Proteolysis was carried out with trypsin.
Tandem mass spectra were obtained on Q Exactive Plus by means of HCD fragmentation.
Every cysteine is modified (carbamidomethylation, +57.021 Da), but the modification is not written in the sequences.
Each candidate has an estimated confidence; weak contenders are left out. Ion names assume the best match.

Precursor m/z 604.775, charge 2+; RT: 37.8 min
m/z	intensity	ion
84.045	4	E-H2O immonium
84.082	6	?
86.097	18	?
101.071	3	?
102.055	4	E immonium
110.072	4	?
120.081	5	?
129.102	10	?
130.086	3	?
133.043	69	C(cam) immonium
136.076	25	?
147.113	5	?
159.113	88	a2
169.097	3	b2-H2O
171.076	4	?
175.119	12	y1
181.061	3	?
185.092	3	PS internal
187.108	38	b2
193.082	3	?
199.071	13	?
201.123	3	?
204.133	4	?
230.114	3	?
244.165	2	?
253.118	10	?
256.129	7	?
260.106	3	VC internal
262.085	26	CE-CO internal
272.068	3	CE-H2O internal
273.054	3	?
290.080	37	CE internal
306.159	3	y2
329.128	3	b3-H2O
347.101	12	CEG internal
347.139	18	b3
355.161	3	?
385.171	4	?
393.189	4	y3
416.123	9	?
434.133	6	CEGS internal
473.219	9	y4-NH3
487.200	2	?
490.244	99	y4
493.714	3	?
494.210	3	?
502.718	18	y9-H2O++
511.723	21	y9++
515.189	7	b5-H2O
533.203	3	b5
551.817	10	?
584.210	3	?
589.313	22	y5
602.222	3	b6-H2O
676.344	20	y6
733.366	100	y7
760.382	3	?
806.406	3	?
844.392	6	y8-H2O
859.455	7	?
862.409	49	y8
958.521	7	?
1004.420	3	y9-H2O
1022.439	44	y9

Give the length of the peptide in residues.
11 residues.

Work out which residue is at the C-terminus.
R, that is, arginine.

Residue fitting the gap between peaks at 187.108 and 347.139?
A residue mass of 160.031, that of cysteine (C) with carbamidomethylation, matches the observed gap of 160.031.

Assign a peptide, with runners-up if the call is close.
SVCEGSVPSMR
Conf.: 0.99

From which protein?
Kinase, NEK (GL50803_0011390, A8BH18, Giardia intestinalis), residues 289 to 299.

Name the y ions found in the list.
y1, y2, y3, y4, y5, y6, y7, y8 and y9.

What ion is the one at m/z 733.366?
What appears at m/z 733.366 is y7, namely the last 7 residues (GSVPSMR), charge 1+.